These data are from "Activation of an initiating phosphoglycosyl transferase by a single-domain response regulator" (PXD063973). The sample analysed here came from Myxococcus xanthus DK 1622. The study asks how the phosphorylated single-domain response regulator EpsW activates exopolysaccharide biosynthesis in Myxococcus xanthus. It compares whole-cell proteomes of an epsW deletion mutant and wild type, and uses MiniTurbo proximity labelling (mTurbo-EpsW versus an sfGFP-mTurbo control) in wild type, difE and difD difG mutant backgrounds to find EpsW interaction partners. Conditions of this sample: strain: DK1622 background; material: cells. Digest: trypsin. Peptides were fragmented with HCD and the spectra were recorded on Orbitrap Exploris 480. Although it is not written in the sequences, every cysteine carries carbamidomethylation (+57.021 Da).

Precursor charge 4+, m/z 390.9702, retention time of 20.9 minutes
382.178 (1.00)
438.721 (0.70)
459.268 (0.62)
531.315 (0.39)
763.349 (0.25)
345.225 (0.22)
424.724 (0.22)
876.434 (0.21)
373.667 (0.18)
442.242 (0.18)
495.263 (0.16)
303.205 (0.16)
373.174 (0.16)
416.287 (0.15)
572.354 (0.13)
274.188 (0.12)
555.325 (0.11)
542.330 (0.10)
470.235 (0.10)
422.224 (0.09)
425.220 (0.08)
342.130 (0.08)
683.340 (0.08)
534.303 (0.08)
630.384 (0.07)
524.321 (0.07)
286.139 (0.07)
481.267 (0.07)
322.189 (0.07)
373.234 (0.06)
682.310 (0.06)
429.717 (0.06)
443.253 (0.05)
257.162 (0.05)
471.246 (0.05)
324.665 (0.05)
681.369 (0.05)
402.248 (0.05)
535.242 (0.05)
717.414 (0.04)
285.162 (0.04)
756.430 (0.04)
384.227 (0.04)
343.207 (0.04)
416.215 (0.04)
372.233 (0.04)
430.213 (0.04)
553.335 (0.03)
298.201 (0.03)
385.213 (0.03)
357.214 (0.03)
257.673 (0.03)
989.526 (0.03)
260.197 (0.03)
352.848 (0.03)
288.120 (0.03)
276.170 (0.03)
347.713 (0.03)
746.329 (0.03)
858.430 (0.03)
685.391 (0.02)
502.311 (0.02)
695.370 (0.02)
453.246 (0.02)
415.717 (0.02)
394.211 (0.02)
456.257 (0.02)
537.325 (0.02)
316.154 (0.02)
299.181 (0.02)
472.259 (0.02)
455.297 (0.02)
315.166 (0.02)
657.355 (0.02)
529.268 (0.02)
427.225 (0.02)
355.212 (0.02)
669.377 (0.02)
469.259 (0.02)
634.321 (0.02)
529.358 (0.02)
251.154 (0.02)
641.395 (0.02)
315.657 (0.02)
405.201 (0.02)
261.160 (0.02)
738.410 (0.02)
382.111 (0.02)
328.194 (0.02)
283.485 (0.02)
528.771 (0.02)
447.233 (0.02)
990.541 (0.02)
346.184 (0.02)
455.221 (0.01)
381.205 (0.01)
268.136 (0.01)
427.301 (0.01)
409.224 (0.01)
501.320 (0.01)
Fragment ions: 274.188 is y2 +VR | 345.225 is y3 +A | 459.268 is y4 +N | 572.354 is y5 +I | 422.224 is b3 +QRH | 324.665 is b5(2+) +PE | 763.349 is b6 +D | 382.178 is b6(2+) | 876.434 is b7 +I | 438.721 is b7(2+) | 989.526 is b8 +I | 495.263 is b8(2+) | 257.162 is y2-NH3 | 442.242 is y4-NH3 | 555.325 is y5-NH3 | 405.201 is b3-NH3 | 315.657 is b5-H2O(2+) | 316.154 is b5-NH3(2+) | 746.329 is b6-NH3 | 373.174 is b6-H2O(2+) | 373.667 is b6-NH3(2+) | 858.430 is b7-H2O | 429.717 is b7-H2O(2+) | 342.130 is internal PED | 471.246 is internal EDII
What it could be:
1) QRHPEDIIINAVR 99%
Elemental formula: C67H113N23O20; Theoretical neutral mass: 1559.8532 Da; Mass error: -1.0 ppm; Share of listed intensity explained: 58%; Bonds covered: 8 of 12; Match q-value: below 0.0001; From protein: Large ribosomal subunit protein uL13 (rplM, Q1DAU5); Precursor neutral mass: 1559.852 Da; Stretches of unproven order: Q1-H3, P4-E5, V12-R13
Probable second peptide in the scan: VKGGLSVDIGVK (3+), giving 303.205 is y3 | 416.287 is y4 | 455.297 is b5 | 531.315 is y5 | 542.330 is b6 | 630.384 is y6 | 641.395 is b7 | 717.414 is y7 | 756.430 is b8